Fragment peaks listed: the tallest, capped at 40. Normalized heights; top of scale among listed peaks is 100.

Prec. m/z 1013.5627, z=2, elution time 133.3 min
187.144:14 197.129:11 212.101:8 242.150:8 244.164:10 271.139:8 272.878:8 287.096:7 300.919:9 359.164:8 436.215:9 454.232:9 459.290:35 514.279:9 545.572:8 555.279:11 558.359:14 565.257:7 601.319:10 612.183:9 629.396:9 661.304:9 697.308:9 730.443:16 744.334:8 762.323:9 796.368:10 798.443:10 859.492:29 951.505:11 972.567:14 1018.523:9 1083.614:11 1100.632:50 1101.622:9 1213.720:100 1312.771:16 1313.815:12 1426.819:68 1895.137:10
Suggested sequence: TLDNGVNVIQLETAVGAAIK
Assignment confidence: 0.99
Competing matches: -
PTMs: none
Bond coverage: 10 of 19
Protein's organism: Mytilus edulis
Neutral mass: 2025.111 Da
Peaks accounted for: 187.144 is a(2), 197.129 is b(2)-H2O, 242.150 is int IQ, 271.139 is int NGV, 287.096 is int DNG, 459.290 is y(5), 558.359 is y(6), 629.396 is y(7), 697.308 is b(7)-NH3, 730.443 is y(8), 859.492 is y(9), 972.567 is y(10), 1100.632 is y(11), 1213.720 is y(12), 1312.771 is y(13), 1426.819 is y(14)

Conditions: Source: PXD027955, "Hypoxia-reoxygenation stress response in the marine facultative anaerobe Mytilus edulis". Biological source: Mytilus edulis. Sample details: material: digestive gland mitochondria; extract: phosphoprotein enrichment; treatment: hypoxia-reoxygenation (10 min anoxia, 15 min reoxygenation). Cleavage enzyme: trypsin. Spectrometer: Q Exactive.